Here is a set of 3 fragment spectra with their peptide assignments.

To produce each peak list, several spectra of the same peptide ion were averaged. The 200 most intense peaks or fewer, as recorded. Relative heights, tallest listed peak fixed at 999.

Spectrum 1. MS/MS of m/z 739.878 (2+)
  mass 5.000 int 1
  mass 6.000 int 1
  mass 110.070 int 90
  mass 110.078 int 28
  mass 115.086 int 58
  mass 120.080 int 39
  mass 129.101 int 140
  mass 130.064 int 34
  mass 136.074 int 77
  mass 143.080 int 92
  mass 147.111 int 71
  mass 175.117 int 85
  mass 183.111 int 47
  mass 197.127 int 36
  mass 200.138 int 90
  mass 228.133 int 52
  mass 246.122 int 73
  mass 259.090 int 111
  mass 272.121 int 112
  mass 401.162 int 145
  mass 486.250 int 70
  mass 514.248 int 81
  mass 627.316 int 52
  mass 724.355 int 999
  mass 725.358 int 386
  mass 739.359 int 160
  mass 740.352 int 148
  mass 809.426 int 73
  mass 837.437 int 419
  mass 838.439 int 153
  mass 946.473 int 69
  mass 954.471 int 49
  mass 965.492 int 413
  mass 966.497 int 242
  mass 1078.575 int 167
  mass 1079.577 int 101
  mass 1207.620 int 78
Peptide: AAEELQLPTSTYR
Probability correct: 99%
Protein: Formate-dependent phosphoribosylglycinamide formyltransferase (purT, P33221)
Position in protein: 121-133
Taxon: Escherichia coli
Matched peaks: a2 = 115.09 | Imm-Y = 136.07 | b2 = 143.08 | y1 = 175.12 | int(EE) = 259.09 | b3 = 272.12 | b4 = 401.16 | a5 = 486.25 | b5 = 514.25 | y6 = 724.36 | y6 isotope = 725.36 | y7 = 837.44 | y7 isotope = 838.44 | y8 = 965.49 | y8 isotope = 966.50 | y9 = 1078.58 | y9 isotope = 1079.58 | y10 = 1207.62

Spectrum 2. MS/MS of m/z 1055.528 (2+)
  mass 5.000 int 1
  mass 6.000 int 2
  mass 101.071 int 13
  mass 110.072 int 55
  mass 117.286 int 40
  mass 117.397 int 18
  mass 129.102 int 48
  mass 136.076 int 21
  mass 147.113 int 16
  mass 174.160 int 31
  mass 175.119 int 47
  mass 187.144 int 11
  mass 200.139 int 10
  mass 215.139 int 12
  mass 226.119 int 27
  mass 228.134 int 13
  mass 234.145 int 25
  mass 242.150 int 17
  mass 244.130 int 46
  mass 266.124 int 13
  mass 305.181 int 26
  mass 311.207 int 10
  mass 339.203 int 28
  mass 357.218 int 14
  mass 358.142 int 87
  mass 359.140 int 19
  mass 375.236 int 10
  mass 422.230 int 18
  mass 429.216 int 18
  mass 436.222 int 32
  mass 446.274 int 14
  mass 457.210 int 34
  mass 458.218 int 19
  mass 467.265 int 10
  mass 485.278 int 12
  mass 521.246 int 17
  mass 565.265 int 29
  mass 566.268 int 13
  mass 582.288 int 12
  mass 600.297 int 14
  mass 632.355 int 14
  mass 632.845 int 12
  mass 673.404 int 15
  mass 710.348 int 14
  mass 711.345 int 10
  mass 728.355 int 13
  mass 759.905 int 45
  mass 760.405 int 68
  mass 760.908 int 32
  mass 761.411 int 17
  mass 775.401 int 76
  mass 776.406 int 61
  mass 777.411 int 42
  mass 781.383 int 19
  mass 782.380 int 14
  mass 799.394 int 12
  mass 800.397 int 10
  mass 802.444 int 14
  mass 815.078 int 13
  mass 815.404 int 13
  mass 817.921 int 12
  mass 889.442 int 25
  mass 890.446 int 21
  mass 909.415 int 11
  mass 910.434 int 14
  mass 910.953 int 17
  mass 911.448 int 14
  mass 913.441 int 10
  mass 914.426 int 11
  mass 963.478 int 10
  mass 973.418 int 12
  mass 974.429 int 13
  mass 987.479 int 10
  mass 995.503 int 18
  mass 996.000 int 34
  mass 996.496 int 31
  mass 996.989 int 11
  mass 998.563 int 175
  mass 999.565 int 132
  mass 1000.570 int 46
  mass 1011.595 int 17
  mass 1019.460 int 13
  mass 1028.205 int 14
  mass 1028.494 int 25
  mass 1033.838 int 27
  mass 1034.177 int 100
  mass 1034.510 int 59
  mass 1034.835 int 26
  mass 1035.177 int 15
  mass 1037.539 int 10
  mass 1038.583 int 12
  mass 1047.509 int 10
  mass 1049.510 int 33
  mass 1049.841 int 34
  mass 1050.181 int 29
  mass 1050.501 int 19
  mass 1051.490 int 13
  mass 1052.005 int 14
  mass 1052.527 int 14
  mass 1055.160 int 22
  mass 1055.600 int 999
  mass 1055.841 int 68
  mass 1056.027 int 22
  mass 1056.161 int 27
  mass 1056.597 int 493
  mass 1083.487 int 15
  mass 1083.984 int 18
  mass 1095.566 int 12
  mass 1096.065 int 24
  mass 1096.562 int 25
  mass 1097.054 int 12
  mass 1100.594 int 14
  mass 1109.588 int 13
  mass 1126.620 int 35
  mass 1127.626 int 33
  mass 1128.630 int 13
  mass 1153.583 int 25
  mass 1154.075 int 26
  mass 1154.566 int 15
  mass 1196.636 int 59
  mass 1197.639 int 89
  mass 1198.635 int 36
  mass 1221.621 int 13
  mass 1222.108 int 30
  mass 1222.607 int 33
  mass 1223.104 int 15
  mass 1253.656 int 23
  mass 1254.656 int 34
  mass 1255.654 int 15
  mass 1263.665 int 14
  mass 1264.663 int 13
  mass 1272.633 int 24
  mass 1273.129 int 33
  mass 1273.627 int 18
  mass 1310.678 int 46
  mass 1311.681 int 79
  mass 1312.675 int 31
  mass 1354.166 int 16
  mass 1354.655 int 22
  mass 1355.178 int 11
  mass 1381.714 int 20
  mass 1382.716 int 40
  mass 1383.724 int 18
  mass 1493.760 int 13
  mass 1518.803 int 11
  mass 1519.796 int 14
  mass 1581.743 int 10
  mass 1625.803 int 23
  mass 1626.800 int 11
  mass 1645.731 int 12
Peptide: AATLQDQAGGPPLN(deam)PIEMASK
Probability correct: 99%
Protein: Cytochrome c peroxidase Ccp (ccp, P37197)
Position in protein: 254-274
Taxon: Escherichia coli
Matched peaks: Imm-Q = 101.07 | y1-H2O = 129.10 | y1 = 147.11 | b3-H2O = 226.12 | y2 = 234.15 | b3 = 244.13 | y3 = 305.18 | b4-H2O = 339.20 | b4 = 357.22 | y4 = 436.22 | int(TLQD) = 458.22 | b5-H2O = 467.27 | b5 = 485.28 | y5 = 565.27 | y5 isotope = 566.27 | b6-H2O = 582.29 | b6 = 600.30 | b7-H2O = 710.35 | b7-H2O isotope = 711.35 | b7 = 728.36 | y7 = 775.40 | y7 isotope = 776.41 | y7 2nd isotope = 777.41 | b8-H2O = 781.38 | b8-H2O isotope = 782.38 | b8 = 799.39 | b8 isotope = 800.40 | b10 = 913.44 | y10 = 1100.59 | y11 = 1197.64 | y11 isotope = 1198.64 | y12 = 1254.66 | y12 isotope = 1255.65 | y13 = 1311.68 | y13 isotope = 1312.68 | y14 = 1382.72 | y14 isotope = 1383.72 | y15-NH3 = 1493.76 | y16 = 1625.80 | y16 isotope = 1626.80

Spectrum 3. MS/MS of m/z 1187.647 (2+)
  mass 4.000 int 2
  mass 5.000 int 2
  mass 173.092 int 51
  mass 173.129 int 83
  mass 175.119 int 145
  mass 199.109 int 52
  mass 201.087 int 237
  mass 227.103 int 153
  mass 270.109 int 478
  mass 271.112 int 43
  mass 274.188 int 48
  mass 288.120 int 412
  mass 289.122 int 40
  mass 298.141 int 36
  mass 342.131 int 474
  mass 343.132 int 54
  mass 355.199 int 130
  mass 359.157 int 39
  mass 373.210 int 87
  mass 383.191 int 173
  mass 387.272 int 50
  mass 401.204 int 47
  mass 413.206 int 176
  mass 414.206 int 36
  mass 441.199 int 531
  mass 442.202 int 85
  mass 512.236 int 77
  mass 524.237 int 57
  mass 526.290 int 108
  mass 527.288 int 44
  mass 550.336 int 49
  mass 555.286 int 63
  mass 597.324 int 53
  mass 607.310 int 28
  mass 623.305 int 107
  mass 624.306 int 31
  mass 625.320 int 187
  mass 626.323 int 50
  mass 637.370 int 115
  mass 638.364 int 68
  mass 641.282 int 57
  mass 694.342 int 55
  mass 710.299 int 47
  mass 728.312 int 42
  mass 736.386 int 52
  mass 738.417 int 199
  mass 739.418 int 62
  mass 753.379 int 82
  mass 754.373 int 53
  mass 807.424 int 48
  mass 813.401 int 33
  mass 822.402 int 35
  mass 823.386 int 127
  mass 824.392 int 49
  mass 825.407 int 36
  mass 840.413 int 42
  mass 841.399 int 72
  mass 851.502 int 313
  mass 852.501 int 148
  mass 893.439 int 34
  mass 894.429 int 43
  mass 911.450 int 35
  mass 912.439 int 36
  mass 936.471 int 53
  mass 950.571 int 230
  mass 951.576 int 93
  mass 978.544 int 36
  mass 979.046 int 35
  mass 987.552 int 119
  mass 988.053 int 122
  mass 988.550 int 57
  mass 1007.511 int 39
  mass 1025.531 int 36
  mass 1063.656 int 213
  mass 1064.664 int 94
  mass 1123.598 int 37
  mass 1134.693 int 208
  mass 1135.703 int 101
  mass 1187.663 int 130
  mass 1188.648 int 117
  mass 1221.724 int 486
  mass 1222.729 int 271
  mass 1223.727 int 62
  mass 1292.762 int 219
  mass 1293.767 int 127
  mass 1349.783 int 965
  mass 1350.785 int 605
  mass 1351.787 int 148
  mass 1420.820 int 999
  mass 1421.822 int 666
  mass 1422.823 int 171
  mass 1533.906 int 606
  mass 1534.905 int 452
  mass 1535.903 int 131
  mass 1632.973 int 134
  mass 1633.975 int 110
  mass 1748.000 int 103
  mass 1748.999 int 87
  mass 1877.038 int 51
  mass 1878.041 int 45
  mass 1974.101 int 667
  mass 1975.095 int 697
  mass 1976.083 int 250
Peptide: AESIPEDVIAGASALVLTSYLVR
Probability correct: 99%
Protein: Guanosine-inosine kinase (gsk, P0AEW6)
Position in protein: 176-198
Taxon: Escherichia coli
Matched peaks: a2 = 173.09 | y1 = 175.12 | int(PE-CO) = 199.11 | b2 = 201.09 | int(PE) = 227.10 | b3-H2O = 270.11 | b3-H2O isotope = 271.11 | y2 = 274.19 | b3 = 288.12 | b3 isotope = 289.12 | int(PED) = 342.13 | int(PED) isotope = 343.13 | a4 = 373.21 | b4-H2O = 383.19 | y3 = 387.27 | b4 = 401.20 | int(PEDV) = 441.20 | int(PEDV) isotope = 442.20 | y4 = 550.34 | int(PEDVIA) = 625.32 | int(PEDVIA) isotope = 626.32 | y5 = 637.37 | y5 isotope = 638.36 | y6 = 738.42 | y6 isotope = 739.42 | a8 = 813.40 | b8-H2O = 823.39 | b8-H2O isotope = 824.39 | b8-H2O 2nd isotope = 825.41 | b8 = 841.40 | y7 = 851.50 | y7 isotope = 852.50 | b9-H2O = 936.47 | y8 = 950.57 | y8 isotope = 951.58 | y19-H2O 2+ = 978.54 | y19-H2O 2+ isotope = 979.05 | y19 2+ = 987.55 | y19 2+ isotope = 988.05 | y19 2+ 2nd isotope = 988.55 | b10-H2O = 1007.51 | y9 = 1063.66 | y9 isotope = 1064.66 | y10 = 1134.69 | y10 isotope = 1135.70 | p 2+ = 1187.66 | y11 = 1221.72 | y11 isotope = 1222.73 | y11 2nd isotope = 1223.73 | y12 = 1292.76 | y12 isotope = 1293.77 | y13 = 1349.78 | y13 isotope = 1350.79 | y13 2nd isotope = 1351.79 | y14 = 1420.82 | y14 isotope = 1421.82 | y14 2nd isotope = 1422.82 | y15 = 1533.91 | y15 isotope = 1534.91 | y15 2nd isotope = 1535.90 | y16 = 1632.97 | y16 isotope = 1633.98 | y17 = 1748.00 | y17 isotope = 1749.00 | y18 = 1877.04 | y18 isotope = 1878.04 | y19 = 1974.10 | y19 isotope = 1975.10 | y19 2nd isotope = 1976.08

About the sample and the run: Source organism: Escherichia coli. The fragmentation method was HCD.